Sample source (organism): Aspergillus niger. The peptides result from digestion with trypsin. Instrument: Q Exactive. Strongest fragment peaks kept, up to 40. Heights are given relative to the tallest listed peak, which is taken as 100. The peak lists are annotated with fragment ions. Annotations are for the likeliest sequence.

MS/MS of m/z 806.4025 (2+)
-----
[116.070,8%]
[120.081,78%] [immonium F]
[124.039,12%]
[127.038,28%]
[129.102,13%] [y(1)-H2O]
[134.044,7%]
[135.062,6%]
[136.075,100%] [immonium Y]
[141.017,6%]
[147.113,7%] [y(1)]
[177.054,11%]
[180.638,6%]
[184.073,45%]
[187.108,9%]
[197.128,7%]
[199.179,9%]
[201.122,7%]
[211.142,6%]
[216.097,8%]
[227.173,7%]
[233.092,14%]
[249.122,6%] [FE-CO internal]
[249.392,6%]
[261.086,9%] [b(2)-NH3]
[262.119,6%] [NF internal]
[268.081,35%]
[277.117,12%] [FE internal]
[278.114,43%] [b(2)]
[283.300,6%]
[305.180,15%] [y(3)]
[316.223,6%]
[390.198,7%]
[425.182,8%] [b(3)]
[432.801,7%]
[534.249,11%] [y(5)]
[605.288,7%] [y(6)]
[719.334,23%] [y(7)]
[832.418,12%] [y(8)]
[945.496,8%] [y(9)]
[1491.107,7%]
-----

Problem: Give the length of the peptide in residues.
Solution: A total of 14 residues.

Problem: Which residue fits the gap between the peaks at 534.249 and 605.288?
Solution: The peaks are 71.039 apart, matching alanine (A) with residue mass 71.037.

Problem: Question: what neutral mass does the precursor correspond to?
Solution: 1610.790 Da, obtained as 2 × (m/z − 1.00728).

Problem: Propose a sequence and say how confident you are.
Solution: YNFELLLNANDGTK
Chance of being right: 99%
Other candidates: none

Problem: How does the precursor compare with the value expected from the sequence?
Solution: -2.2 ppm, based on a calculated m/z of 806.4043.

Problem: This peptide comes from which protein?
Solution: Alpha-L-arabinofuranosidase B (abfB, P42255), residues 417 to 430 (other genes whose proteins hold it: 2).

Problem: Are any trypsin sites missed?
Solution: No missed sites.